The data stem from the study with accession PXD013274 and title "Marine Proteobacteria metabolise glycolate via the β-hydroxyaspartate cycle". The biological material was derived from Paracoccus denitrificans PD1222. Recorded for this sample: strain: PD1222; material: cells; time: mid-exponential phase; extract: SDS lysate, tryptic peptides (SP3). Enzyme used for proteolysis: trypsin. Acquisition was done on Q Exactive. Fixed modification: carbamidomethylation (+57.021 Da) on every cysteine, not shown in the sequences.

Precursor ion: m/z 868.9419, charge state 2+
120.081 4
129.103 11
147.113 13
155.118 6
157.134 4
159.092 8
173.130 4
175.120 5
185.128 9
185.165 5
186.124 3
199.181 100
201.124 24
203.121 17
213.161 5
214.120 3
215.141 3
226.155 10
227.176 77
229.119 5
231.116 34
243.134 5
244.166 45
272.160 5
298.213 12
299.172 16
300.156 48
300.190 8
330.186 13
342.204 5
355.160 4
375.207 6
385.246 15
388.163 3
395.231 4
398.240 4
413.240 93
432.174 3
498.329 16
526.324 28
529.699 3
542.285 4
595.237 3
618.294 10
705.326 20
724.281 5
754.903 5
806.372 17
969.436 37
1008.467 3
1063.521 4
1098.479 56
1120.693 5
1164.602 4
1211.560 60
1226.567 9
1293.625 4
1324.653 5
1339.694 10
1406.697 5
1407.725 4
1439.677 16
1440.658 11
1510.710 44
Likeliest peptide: IIADIIEYTSNEMPK (confidence 0.99)
Modified residues: none
Chemical formula: C77H125N17O26S
Calculated mass: 1735.8702 Da
Precursor error: -0.6 ppm
Backbone bonds with an ion: 12 of 14
Protein: Methylmalonyl-CoA mutase (Pden_3681, A1B8A4)
Location: 212-226
Neutral mass: 1735.869 Da
Order taken from the database: N11-E12
Interpreted peaks: 199.181 a2, 413.240 b4, 227.176 b2, 1211.560 y10, 1098.479 y9, 300.156 internal IAD, 244.166 y2, 1510.710 y13, 969.436 y8, 526.324 b5, 201.124 internal DI-CO, 705.326 y6, 806.372 y7, 1439.677 y12, 498.329 a5, 385.246 a4, 147.113 y1, 298.213 b3, 129.103 y1-H2O, 618.294 y5, 226.155 y2-H2O, 185.128 internal IA, 375.207 y3, 1324.653 y11, 342.204 internal DII, 243.134 internal IE, 229.119 internal DI, 157.134 internal IA-CO, 395.231 b4-H2O, 432.174 internal TSNE, 215.141 internal IE-CO